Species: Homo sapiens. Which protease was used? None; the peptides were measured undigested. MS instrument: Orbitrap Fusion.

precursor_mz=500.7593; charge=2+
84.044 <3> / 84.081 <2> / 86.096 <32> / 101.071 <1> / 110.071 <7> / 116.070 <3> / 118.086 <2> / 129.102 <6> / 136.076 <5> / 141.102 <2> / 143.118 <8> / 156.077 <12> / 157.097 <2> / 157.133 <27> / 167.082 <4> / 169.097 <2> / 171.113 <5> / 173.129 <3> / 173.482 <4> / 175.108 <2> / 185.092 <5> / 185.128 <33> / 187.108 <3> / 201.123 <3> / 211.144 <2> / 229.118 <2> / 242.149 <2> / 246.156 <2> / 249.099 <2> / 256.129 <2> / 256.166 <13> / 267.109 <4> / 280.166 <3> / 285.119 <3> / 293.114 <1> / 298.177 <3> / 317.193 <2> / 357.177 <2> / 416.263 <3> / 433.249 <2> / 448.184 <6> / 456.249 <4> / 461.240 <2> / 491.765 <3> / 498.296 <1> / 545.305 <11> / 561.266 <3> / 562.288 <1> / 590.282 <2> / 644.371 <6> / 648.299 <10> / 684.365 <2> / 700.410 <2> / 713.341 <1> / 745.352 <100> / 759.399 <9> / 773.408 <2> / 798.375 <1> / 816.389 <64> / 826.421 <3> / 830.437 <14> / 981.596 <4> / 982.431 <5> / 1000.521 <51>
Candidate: ALAPSIYEH
Probability: 0.99
Mods: none
Mass error: +1.5 ppm
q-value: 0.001
Protein match: DNA replication licensing factor MCM4 (MCM4, P33991)
Position in protein: 465-473
Taxon: Homo sapiens
Order not fixed by the main ion series: A1-L2
Peaks accounted for: y6 at 745.352 | y7 at 816.389 | b2 at 185.128 | L/I immonium at 86.096 | a2 at 157.133 | b3 at 256.166 | y1 at 156.077 | y5 at 648.299 | H immonium at 110.071 | y3 at 448.184 | int PS at 185.092 | Y immonium at 136.076 | y2-H2O at 267.109 | int PS-H2O at 167.082 | y4 at 561.266 | y2 at 285.119 | E-H2O immonium at 84.044 | int PSI at 298.177 | int PSI-H2O at 280.166 | int SI-CO at 173.129 | int SI at 201.123 | int AP-CO at 141.102 | int PSIYE at 590.282 | int AP at 169.097 | int PS-CO at 157.097 | int PSIY at 461.240 | int APS at 256.129 | int YE at 293.114 | y7-H2O at 798.375